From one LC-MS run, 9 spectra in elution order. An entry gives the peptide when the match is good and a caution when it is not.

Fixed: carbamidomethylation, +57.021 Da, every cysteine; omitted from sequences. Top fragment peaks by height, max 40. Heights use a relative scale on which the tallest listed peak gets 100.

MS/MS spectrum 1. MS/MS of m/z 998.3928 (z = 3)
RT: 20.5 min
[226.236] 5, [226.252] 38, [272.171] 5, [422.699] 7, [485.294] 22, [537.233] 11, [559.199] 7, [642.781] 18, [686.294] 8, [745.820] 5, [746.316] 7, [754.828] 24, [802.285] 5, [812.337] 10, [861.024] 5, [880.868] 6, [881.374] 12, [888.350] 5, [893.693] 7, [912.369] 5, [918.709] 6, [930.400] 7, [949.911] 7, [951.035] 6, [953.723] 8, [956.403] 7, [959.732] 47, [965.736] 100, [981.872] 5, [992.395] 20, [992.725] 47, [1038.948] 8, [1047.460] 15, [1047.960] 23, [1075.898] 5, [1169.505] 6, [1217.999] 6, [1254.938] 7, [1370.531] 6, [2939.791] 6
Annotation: y2 = 272.171; y7++ = 422.699; y4 = 485.294; y10++ = 537.233; b6 = 559.199; y12++ = 642.781; y13++ = 686.294; y14-H2O++ = 745.820; y14-NH3++ = 746.316; y14++ = 754.828; b9-H3PO4 = 802.285; y15++ = 812.337; y16++ = 880.868; y16++ iso1 = 881.374; y17++ = 930.400; y26+++ = 951.035; prec-H3PO4+++ = 965.736; prec-H2O+++ = 992.395; prec-NH3+++ = 992.725; y19-NH3++ = 1038.948; y19++ = 1047.460; y19++ iso1 = 1047.960; y22++ = 1217.999; b24++ = 1254.938
Peptide: AAGDEDSSS[Phospho]PHVHDHSPNGGDDEDGRPR
How sure: 55%
Could also be: AAGDEDS[Phospho]SSPHVHDHSPNGGDDEDGRPR, probability 15%; AAGDEDSS[Phospho]SPHVHDHSPNGGDDEDGRPR, probability 15%
Positional isomers that this scan does not fully resolve.

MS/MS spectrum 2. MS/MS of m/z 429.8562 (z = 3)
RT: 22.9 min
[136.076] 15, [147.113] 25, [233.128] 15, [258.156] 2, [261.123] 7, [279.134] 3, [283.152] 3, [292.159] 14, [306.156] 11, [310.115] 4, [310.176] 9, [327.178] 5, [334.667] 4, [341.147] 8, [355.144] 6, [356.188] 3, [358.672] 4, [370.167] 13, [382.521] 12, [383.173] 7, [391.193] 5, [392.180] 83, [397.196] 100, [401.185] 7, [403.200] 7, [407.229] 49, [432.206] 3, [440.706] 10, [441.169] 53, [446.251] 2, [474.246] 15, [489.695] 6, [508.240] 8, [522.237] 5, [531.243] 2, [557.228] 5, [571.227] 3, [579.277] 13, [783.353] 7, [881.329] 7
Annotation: Y immonium = 136.076; y1 = 147.113; PY-CO internal = 233.128; b2 = 258.156; PY internal = 261.123; b5-H3PO4++ = 306.156; HGD internal = 310.115; y2 = 310.176; b3-H3PO4 = 327.178; b6-H3PO4++ = 334.667; b5++ = 355.144; y6++ = 358.672; b7-H3PO4++ = 392.180; prec-H3PO4+++ = 397.196; y3 = 407.229; y7++ = 432.206; b8-H3PO4++ = 440.706; b7++ = 441.169; b4-H3PO4 = 474.246; b8++ = 489.695; b9-H3PO4++ = 522.237; y9-H2O++ = 557.228; b9++ = 571.227; y5 = 579.277; b7-H3PO4 = 783.353; b7 = 881.329
Peptide: RTS[Phospho]FHGDPYK
How sure: 95%
Could also be: none found

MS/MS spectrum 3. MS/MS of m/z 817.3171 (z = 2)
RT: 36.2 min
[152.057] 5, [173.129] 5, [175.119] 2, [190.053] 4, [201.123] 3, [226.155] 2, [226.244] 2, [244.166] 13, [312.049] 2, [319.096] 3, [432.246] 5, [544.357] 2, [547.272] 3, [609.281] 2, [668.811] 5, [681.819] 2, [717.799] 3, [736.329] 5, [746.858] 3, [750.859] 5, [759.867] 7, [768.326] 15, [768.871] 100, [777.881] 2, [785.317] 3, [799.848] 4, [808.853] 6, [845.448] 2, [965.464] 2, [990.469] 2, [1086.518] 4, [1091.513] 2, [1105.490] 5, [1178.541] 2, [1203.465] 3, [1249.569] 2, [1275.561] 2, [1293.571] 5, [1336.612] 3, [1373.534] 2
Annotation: y1 = 175.119; b1 = 190.053; b2 = 319.096; y4 = 544.357; y11-H3PO4++ = 609.281; prec-H3PO4++ = 768.326; prec-CH4SO++ = 785.317; y7 = 845.448; y10-H3PO4 = 1086.518
Peptide: [Acetyl]-M[Oxidation]EMGS[Phospho]DGEDQKIR
How sure: 90%
Could also be: none found

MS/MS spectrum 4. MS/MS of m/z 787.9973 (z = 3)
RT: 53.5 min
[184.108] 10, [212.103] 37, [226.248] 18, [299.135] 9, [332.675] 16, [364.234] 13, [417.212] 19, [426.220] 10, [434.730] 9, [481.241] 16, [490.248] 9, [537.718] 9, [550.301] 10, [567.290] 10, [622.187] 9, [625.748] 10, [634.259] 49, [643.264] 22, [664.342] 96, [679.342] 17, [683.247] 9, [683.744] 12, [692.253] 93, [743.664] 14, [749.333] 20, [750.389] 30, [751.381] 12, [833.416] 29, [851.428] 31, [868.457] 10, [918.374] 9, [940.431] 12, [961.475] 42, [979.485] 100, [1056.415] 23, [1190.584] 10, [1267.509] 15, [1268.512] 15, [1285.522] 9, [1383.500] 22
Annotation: PN-CO internal = 184.108; PN internal = 212.103; PNS internal = 299.135; y6++ = 332.675; b3 = 364.234; b8-H2O++ = 417.212; b8++ = 426.220; b9-H2O++ = 481.241; b9++ = 490.248; y10-H3PO4++ = 537.718; b5 = 550.301; y5 = 567.290; y12-H3PO4++ = 643.264; y6 = 664.342; b6 = 679.342; y12-H2O++ = 683.247; y12-NH3++ = 683.744; y12++ = 692.253; y7 = 751.381; b8-H2O = 833.416; b8 = 851.428; y8 = 918.374; b9-H2O = 961.475; b9 = 979.485; b11 = 1190.584; y12-H3PO4 = 1285.522; y12 = 1383.500
Peptide: LLHGEEATQPNSS[Phospho]S[Phospho]SPPNSHL
How sure: 30%
Could also be: LLHGEEATQPNS[Phospho]SS[Phospho]SPPNSHL, probability 20%; LLHGEEATQPNSS[Phospho]SS[Phospho]PPNSHL, probability 20%; LLHGEEATQPNS[Phospho]S[Phospho]SSPPNSHL, probability 15%
Positional isomers that this scan does not fully resolve.

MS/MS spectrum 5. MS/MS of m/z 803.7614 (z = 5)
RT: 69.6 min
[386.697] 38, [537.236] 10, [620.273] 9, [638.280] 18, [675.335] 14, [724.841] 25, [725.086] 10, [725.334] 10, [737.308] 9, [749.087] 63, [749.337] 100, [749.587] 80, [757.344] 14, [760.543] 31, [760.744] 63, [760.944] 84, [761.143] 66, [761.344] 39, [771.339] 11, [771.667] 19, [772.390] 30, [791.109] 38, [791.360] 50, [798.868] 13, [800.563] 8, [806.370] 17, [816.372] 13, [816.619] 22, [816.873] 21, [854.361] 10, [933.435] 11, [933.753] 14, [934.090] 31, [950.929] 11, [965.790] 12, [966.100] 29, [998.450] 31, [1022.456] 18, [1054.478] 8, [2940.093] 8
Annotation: y6++ = 386.697; y5 = 675.335; y12++ = 725.334; y33^5 = 760.543; y33^5 iso1 = 760.744; y33^5 iso2 = 760.944; y33^5 iso3 = 761.143; y6 = 772.390; b7 = 854.361; y24+++ = 933.753; y24+++ iso1 = 934.090; y25+++ = 966.100; b27+++ = 998.450; b9 = 1022.456; y28+++ = 1054.478
Peptide: SEPYFETPAPPPSFGHVS[Phospho]HVGHQSPNESYPPEHHR
How sure: 25%
Could also be: SEPYFETPAPPPS[Phospho]FGHVSHVGHQSPNESYPPEHHR, probability 20%; SEPYFETPAPPPSFGHVSHVGHQS[Phospho]PNESYPPEHHR, probability 5%
Positional isomers that this scan does not fully resolve.

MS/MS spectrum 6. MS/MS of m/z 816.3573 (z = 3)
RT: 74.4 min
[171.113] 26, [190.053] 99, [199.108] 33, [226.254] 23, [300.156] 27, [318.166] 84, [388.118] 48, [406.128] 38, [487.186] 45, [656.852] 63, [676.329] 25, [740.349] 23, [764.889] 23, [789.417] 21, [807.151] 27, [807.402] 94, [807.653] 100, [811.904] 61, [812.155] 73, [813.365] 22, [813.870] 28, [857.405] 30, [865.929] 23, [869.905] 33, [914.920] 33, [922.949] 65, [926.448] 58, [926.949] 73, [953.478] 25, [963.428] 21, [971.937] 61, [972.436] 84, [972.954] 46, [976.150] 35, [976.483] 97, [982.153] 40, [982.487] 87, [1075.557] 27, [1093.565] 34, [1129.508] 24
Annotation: b1 = 190.053; b3-H2O = 388.118; b3 = 406.128; b4-H2O = 487.186; y13++ = 656.852; y14++ = 740.349; y16++ = 857.405; y17-H3PO4++ = 865.929; y17++ = 914.920; y18-H3PO4++ = 922.949; y18-NH3++ = 963.428; y18++ = 971.937; y18++ iso1 = 972.436; y21++ = 1129.508
Peptide: [Acetyl]-M[Oxidation]DTVNDSFS[Phospho]PGSSRPSPATLSR
How sure: 85%
Could also be: none found

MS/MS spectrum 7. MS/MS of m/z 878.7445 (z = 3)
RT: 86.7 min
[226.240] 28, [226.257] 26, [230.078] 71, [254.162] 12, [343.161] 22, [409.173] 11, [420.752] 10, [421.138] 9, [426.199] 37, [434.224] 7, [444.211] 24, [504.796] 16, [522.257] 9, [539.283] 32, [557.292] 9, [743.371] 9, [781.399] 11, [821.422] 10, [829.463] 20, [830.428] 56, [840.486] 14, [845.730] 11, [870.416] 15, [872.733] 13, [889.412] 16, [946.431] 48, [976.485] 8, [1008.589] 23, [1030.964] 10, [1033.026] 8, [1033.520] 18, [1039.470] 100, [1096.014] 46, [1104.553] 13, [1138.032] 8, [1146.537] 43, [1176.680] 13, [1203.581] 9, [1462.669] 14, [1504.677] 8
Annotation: b2 = 230.078; b3 = 343.161; b4-H2O = 426.199; y4 = 434.224; b4 = 444.211; b5-H2O = 539.283; b5 = 557.292; b6 = 743.371; prec-H2O+++ = 872.733; y17++ = 889.412; y18++ = 946.431; y19-NH3++ = 1030.964; y10 = 1033.520; y19++ = 1039.470; y20++ = 1096.014; y11 = 1104.553; y21-NH3++ = 1138.032; y21++ = 1146.537; y14 = 1462.669
Peptide: DNLTLWNSDINDEAGGDEIKEASK
How sure: 90%
Could also be: none found

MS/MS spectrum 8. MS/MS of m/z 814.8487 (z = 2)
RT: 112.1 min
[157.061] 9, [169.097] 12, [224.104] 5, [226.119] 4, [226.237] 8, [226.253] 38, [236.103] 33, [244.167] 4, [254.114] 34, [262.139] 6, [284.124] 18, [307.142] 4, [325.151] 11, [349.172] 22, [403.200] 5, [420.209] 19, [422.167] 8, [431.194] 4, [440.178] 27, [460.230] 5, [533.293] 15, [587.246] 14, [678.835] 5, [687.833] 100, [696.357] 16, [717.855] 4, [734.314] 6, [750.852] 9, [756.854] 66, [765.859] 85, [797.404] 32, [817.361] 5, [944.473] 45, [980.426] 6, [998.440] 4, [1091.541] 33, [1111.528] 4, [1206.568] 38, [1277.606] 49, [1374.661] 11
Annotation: b2-H3PO4 = 157.061; PA internal = 169.097; b3-H3PO4 = 254.114; y2 = 262.139; PAD internal = 284.124; b4-H3PO4 = 325.151; y3 = 349.172; y4 = 420.209; PADF internal = 431.194; b5-H3PO4 = 440.178; y5 = 533.293; b6-H3PO4 = 587.246; y12++ = 687.833; y6 = 696.357; b7-H3PO4 = 734.314; prec-H3PO4++ = 765.859; y7 = 797.404; y8 = 944.473; y9 = 1091.541; y10 = 1206.568; y11 = 1277.606; y12 = 1374.661
Peptide: SS[Phospho]PADFFTYLASDK
How sure: 60%
Could also be: S[Phospho]SPADFFTYLASDK, probability 35%
Positional isomers that this scan does not fully resolve.

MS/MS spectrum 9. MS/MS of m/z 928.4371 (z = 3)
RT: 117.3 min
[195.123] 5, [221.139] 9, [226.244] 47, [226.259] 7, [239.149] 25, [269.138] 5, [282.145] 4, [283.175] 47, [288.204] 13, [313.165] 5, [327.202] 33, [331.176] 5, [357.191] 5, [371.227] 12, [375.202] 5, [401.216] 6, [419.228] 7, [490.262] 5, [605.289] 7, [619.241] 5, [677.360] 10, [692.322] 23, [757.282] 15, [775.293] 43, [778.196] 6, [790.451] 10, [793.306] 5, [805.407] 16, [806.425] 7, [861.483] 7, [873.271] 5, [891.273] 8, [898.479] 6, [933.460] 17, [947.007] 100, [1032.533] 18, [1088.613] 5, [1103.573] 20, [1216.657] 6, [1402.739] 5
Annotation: PPS internal = 282.145; y2 = 288.204; y4 = 490.262; y5 = 605.289; y6 = 692.322; b7 = 778.196; b8-H3PO4 = 793.306; y7 = 805.407; b8-H2O = 873.271; b8 = 891.273; y17++ = 898.479; y8 = 933.460; y18++ = 947.007; y9 = 1032.533; y10 = 1103.573; y11 = 1216.657
Peptide: S[Phospho]SSM[Oxidation]SSDLPPSPLGQLAVQLSDSDLR
How sure: 30%
Could also be: SS[Phospho]SM[Oxidation]SSDLPPSPLGQLAVQLSDSDLR, probability 20%; SSS[Phospho]M[Oxidation]SSDLPPSPLGQLAVQLSDSDLR, probability 20%; SSSM[Oxidation]S[Phospho]SDLPPSPLGQLAVQLSDSDLR, probability 15%
Positional isomers that this scan does not fully resolve.

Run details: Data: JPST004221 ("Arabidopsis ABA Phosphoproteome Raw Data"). The material is from Arabidopsis thaliana. The study tracks how the Arabidopsis phosphoproteome responds to abscisic acid over time in shoots and roots. Two-week-old wild-type Col-0 seedlings were treated with 50 µM ABA for 0, 15, 30 and 90 min, with three independent biological replicates per condition. Digestion of the proteins employed trypsin. Measured on Q Exactive (HCD).